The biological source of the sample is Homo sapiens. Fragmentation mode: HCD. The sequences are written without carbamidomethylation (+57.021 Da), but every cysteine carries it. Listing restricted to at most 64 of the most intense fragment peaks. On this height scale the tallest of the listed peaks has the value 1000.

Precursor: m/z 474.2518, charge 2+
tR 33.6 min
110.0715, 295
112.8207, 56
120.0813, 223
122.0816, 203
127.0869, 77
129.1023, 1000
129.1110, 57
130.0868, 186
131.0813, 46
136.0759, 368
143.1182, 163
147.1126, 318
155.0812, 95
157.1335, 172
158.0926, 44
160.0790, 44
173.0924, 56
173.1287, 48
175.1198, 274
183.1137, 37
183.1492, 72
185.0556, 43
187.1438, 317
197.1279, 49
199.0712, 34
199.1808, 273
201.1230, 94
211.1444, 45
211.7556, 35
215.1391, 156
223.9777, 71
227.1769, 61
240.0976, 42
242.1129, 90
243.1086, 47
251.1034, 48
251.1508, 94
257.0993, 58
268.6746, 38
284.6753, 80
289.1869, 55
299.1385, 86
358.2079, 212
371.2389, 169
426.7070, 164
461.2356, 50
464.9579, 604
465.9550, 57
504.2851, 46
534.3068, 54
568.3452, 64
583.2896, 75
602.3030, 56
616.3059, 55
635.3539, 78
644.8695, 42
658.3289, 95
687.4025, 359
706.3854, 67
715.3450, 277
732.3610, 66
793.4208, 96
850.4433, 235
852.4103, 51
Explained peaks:
y1: 175.1198
y3: 371.2389
y4: 534.3068
y5: 635.3539
y6: 706.3854
y7: 793.4208
y8: 850.4433
b2: 155.0812
b3: 242.1129
y1-NH3: 158.0926
a2: 127.0869
imm. Y: 136.0759
Proposed sequence: PGSATYPVR
Match confidence: confident, 99%
Competing matches: none found
Modified residues: none; Elemental formula: C42H66N12O13; Monoisotopic mass: 946.4872 Da; Precursor mass error: +1.9 ppm; Share of listed intensity explained: 19%; Backbone bonds with an ion: 7 of 8; Protein: Suppressor of cytokine signaling 6 (SOCS6, O14544); Organism: Homo sapiens; Precursor neutral mass: 946.489 Da